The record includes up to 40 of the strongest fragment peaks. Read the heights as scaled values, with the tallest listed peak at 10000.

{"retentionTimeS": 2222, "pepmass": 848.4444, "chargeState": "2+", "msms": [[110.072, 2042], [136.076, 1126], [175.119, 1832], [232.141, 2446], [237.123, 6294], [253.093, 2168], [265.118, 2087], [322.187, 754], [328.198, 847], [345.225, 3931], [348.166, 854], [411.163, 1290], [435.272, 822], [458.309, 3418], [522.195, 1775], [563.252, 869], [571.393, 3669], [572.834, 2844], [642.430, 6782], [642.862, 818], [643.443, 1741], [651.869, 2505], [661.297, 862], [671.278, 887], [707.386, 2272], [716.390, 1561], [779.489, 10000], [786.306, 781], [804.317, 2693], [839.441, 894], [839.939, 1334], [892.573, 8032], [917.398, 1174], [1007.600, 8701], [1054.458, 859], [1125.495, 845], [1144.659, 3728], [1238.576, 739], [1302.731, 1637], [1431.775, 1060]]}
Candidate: TYEGTHDIHALILGR (99%)
Mods: none
Formula: C75H118N22O23
Calculated mass: 1694.8740 Da
Intensity explained: 95%
Taxon: Homo sapiens
Measured neutral mass: 1694.874 Da
Residues whose order the peaks leave open: T1-Y2, G4-T5
Assigned peaks: 175.12 is y1 | 232.14 is y2 | 345.23 is y3 | 458.31 is y4 | 571.39 is y5 | 642.43 is y6 | 779.49 is y7 | 892.57 is y8 | 1007.60 is y9 | 1144.66 is y10 | 572.83 is y10(2+) | 1302.73 is y12 | 651.87 is y12(2+) | 1431.78 is y13 | 716.39 is y13(2+) | 265.12 is b2 | 804.32 is b7 | 917.40 is b8 | 1054.46 is b9 | 1125.50 is b10 | 563.25 is b10(2+) | 1238.58 is b11 | 328.20 is y3-NH3 | 642.86 is y12-H2O(2+) | 707.39 is y13-H2O(2+) | 671.28 is b6-H2O | 786.31 is b7-H2O | 237.12 is a2 | 839.44 is precursor-H2O(2+) | 839.94 is precursor-NH3(2+) | 253.09 is int HD | 322.19 is int IHA | 411.16 is int GTHD | 435.27 is int IHAL | 110.07 is immonium H | 136.08 is immonium Y

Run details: Source species: Homo sapiens. Ions fragmented via HCD.